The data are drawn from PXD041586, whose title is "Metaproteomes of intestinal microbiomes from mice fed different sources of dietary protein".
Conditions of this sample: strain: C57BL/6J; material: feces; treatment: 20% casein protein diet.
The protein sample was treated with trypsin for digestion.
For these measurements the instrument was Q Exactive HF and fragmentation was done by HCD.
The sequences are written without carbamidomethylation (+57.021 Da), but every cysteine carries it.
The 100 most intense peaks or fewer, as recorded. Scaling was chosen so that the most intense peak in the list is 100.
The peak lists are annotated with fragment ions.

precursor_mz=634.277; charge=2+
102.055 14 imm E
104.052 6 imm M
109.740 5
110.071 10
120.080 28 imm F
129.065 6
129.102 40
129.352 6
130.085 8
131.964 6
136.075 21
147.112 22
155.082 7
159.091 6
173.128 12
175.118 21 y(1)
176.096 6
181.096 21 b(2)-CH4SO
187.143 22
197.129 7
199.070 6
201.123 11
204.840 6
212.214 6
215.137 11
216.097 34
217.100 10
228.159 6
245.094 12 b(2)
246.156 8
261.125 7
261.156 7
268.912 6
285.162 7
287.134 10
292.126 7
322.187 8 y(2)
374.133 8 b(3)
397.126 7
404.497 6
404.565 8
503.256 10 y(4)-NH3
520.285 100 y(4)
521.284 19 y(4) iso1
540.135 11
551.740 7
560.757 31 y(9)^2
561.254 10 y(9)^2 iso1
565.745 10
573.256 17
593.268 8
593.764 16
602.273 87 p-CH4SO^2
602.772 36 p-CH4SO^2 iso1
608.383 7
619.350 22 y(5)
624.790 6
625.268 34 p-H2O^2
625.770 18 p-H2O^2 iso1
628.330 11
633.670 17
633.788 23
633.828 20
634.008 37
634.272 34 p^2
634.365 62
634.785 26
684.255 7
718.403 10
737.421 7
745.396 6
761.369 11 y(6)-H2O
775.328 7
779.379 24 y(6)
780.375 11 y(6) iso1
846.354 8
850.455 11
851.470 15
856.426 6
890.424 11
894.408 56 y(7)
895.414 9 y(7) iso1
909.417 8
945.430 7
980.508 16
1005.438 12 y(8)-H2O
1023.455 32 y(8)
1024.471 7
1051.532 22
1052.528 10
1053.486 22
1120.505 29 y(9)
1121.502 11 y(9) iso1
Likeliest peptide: M[Oxidation]PEDCVPTFR - 0.99
Elemental formula: C53H82N14O18S2 | Monoisotopic mass: 1266.5373 Da | Share of listed intensity explained: 47% | Cleavages seen: 8 of 9 | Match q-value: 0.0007 | Protein match: Glycoprotein 2 (GP2, F1N726) | Position in protein: 101-110 | Precursor neutral mass: 1266.539 Da | Order not fixed by the main ion series: P7-T8